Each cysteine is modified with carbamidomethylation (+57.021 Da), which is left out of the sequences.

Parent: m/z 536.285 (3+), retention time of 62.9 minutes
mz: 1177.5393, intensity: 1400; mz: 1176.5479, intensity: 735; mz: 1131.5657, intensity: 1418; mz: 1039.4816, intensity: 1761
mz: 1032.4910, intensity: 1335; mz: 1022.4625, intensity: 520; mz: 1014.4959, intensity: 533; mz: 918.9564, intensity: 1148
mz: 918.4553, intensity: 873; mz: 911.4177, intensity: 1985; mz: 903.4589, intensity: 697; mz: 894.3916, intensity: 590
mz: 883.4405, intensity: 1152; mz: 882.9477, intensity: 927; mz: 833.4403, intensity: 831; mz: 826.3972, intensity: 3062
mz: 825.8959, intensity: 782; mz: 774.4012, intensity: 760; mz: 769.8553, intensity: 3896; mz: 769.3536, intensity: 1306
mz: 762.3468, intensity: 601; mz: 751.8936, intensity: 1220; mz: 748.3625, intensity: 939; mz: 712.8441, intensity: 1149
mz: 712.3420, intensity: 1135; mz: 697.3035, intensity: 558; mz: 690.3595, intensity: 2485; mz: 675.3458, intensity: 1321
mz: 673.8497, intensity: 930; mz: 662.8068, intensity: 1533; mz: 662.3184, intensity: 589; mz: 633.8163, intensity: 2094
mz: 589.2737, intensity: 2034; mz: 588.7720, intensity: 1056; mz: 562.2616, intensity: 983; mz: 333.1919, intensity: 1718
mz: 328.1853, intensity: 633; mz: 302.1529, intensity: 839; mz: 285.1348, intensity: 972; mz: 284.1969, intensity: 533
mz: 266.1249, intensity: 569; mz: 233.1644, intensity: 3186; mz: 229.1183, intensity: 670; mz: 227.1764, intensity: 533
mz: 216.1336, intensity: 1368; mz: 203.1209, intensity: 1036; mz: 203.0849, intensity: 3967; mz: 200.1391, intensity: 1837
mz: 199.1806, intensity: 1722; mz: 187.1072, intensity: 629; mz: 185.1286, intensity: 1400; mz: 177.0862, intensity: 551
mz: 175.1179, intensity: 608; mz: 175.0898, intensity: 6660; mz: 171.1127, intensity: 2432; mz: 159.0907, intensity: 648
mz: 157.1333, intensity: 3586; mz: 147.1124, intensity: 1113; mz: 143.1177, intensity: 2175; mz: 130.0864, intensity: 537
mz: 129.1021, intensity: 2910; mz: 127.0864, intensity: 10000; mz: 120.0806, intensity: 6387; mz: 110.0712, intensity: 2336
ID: FISKVEEVLNDWK (very high, 99%)
Formula: C75H115N17O22 | Matched intensity: 23% | Cleavages seen: 9 of 12 | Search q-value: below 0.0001 | Neutral mass: 1605.833 Da | Order not shown by the fragments: F1-I2, S3-K4, N10-D11
Annotation: [(147.1124, "y1"), (333.1919, "y2"), (562.2616, "y4"), (675.3458, "y5"), (903.4589, "y7"), (1032.4910, "y8"), (1131.5657, "y9"), (673.8497, "y11(2+)"), (833.4403, "b7"), (129.1021, "y1-H2O"), (130.0864, "y1-NH3"), (1014.4959, "y8-H2O"), (233.1644, "a2"), (120.0806, "Imm-F"), (159.0907, "Imm-W")]
Further peaks fit a co-eluting peptide: AMVALIDVFHQYSGREGDK, charge 4, m/z 534.77; its peaks: b2 203.0849, b3 302.1529, y7 748.3625, y8 911.4177, y9 1039.4816

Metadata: Species in the dataset: Homo sapiens and Mus musculus. Mouse cerebellum lysed in 8 M urea, in-solution trypsin digestion, label-free nLC-ESI-MS/MS on Orbitrap Exploris 480; sacsin immunoprecipitation eluates from differentiated SH-SY5Y cells analysed on Q Exactive HF. Recorded for this sample: strain: C57BL/6; material: cerebellum; genotype: wild type; extract: whole tissue lysate (8 M urea); method: Orbitrap Exploris 480. The proteins were cleaved with trypsin. Dissociation method: HCD.